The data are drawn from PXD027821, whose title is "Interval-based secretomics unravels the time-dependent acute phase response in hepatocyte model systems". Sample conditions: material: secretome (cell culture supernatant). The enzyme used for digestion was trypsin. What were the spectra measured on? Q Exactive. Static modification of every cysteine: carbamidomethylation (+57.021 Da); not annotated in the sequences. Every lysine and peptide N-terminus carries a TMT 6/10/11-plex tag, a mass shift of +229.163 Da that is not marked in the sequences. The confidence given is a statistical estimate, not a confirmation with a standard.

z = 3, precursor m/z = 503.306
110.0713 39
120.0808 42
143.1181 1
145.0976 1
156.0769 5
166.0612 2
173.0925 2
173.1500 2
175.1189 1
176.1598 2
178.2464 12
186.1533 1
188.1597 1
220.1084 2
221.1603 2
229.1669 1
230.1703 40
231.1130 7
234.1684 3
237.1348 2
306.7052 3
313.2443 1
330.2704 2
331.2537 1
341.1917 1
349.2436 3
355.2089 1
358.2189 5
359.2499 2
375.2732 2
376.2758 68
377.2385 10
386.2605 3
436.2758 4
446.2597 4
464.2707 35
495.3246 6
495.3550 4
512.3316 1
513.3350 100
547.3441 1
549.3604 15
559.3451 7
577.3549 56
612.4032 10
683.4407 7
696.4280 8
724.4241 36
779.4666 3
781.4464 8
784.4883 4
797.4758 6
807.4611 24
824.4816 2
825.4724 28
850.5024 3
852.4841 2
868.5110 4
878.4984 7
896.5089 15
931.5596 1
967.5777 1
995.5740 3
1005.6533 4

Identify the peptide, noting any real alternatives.
FSLFTAVHK
Confidence: 0.99

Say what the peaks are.
  376.2758 y1
  513.3350 y2
  612.4032 y3
  306.7052 y3^2+
  683.4407 y4
  784.4883 y5
  931.5596 y6
  377.2385 b1
  464.2707 b2
  577.3549 b3
  724.4241 b4
  825.4724 b5
  896.5089 b6
  995.5740 b7
  359.2499 y1-NH3
  495.3246 y2-H2O
  446.2597 b2-H2O
  559.3451 b3-H2O
  807.4611 b5-H2O
  878.4984 b6-H2O
  349.2436 a1
  436.2758 a2
  549.3604 a3
  696.4280 a4
  797.4758 a5
  868.5110 a6
  967.5777 a7
  145.0976 internal-TA-CO
  173.0925 internal-TA
  237.1348 internal-VH
  110.0713 imm(H)
  120.0808 imm(F)
  230.1703 whole tag